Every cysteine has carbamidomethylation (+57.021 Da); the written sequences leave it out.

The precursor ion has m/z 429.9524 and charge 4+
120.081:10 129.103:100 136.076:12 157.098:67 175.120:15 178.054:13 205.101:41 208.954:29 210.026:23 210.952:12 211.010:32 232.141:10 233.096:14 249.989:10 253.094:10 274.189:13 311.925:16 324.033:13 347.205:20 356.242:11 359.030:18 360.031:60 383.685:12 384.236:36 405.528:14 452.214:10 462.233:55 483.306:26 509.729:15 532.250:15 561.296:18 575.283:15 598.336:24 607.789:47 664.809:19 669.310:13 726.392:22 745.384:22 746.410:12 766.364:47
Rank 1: GVTMNPVDHPHGGGEGR
Confidence: 99%
Runners-up: nothing close
Modified residues: none
Elemental formula: C70H109N25O24S
Monoisotopic mass: 1715.7798 Da
Precursor mass error: +0.4 ppm
Explained intensity: 39%
Identified fragments: y1 (175.12) | y2 (232.14) | y6 (532.25) | y7 (669.31) | y8 (766.36) | y8 2+ (383.69) | y9 2+ (452.21) | y10 2+ (509.73) | y12 2+ (607.79) | y12 3+ (405.53) | y13 2+ (664.81) | b2 (157.10) | a2 (129.10)
Looks chimeric with: RGGIVDQVDATR (3+), giving y3 (347.21) | b4 (384.24) | y4 (462.23) | b5 (483.31) | b6 (598.34) | b7 (726.39)

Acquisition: The enzyme used for digestion was trypsin. Instrument | Q Exactive.